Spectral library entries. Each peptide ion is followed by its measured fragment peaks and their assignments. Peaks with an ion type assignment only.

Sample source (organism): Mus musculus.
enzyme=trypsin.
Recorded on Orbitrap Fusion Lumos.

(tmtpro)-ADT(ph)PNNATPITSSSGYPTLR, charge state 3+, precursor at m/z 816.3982
1278.667 ; intensité 100 y12
574.315 ; intensité 75 b3-H3PO4
1068.530 ; intensité 52 y10
491.278 ; intensité 34 b2
175.119 ; intensité 29 y1
305.214 ; intensité 28 whole tag
376.251 ; intensité 24 b1
967.483 ; intensité 21 y9
486.303 ; intensité 20 y4
469.275 ; intensité 15 y4-NH3
880.452 ; intensité 13 y8
136.075 ; intensité 12 immonium Y
706.390 ; intensité 11 y6
348.256 ; intensité 11 a1
312.189 ; intensité 10 int TPI
793.418 ; intensité 9 y7
785.410 ; intensité 9 b5-H3PO4
1379.711 ; intensité 9 y13
Probability: 0.99

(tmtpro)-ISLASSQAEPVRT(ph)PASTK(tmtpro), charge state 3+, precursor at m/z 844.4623
1626.912 ; intensité 100 b13-H3PO4
451.320 ; intensité 94 y1
807.489 ; intensité 77 y5
418.299 ; intensité 55 b1
305.214 ; intensité 53 whole tag
552.368 ; intensité 43 y2
689.451 ; intensité 25 b4
1191.651 ; intensité 23 b9
390.304 ; intensité 23 a1
505.331 ; intensité 19 b2
618.415 ; intensité 18 b3
1008.556 ; intensité 16 y17-H3PO4^2+
621.878 ; intensité 14 y9-H3PO4^2+
772.440 ; intensité 14 b12^2+
639.400 ; intensité 13 y3
838.461 ; intensité 10 parent-H2O^3+
991.573 ; intensité 10 b7
1062.611 ; intensité 8 b8
Probability: 0.99

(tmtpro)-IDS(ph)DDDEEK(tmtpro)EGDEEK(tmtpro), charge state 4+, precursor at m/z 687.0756
451.320 ; intensité 100 y1
947.427 ; intensité 80 b6-H3PO4
418.298 ; intensité 69 b1
305.214 ; intensité 62 whole tag
832.400 ; intensité 59 b5-H3PO4
580.362 ; intensité 52 y2
562.352 ; intensité 39 y2-H2O
881.452 ; intensité 25 y5
709.404 ; intensité 24 y3
691.394 ; intensité 24 y3-H2O
717.373 ; intensité 22 b4-H3PO4
1442.797 ; intensité 22 y7
1637.814 ; intensité 20 b9-H3PO4
1076.469 ; intensité 19 b7-H3PO4
245.076 ; intensité 19 int DE
259.092 ; intensité 15 int EE
241.082 ; intensité 15 int EE-H2O
533.325 ; intensité 13 b2
1766.856 ; intensité 13 b10-H3PO4
390.303 ; intensité 13 a1
1010.495 ; intensité 13 y6
1571.839 ; intensité 13 y8
734.400 ; intensité 12 int K(tmtpro)EGD
863.442 ; intensité 11 y5-H2O
992.484 ; intensité 11 y6-H2O
824.432 ; intensité 10 y4
217.082 ; intensité 10 int DE-CO
868.399 ; intensité 9 b9^2+
1174.446 ; intensité 8 b7
Probability: 0.99

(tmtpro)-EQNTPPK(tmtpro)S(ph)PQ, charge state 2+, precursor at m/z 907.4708
939.556 ; intensité 100 y6-H3PO4
777.405 ; intensité 52 b4
676.357 ; intensité 35 b3
1472.832 ; intensité 29 b8-H3PO4
434.256 ; intensité 25 b1
749.410 ; intensité 21 a4
530.361 ; intensité 19 int PK(tmtpro)
842.503 ; intensité 15 y5-H3PO4
759.394 ; intensité 15 b4-H2O
305.213 ; intensité 14 whole tag
562.315 ; intensité 11 b2
1040.602 ; intensité 10 y7-H3PO4
1403.811 ; intensité 9 b7
406.262 ; intensité 8 a1
1569.881 ; intensité 7 b9-H3PO4
745.453 ; intensité 7 y4-H3PO4
627.413 ; intensité 6 int PPK(tmtpro)
648.362 ; intensité 5 a3
313.149 ; intensité 5 y3-H3PO4
1037.535 ; intensité 4 y6
244.129 ; intensité 3 y2
534.319 ; intensité 3 a2
874.456 ; intensité 2 b5
Probability: 0.99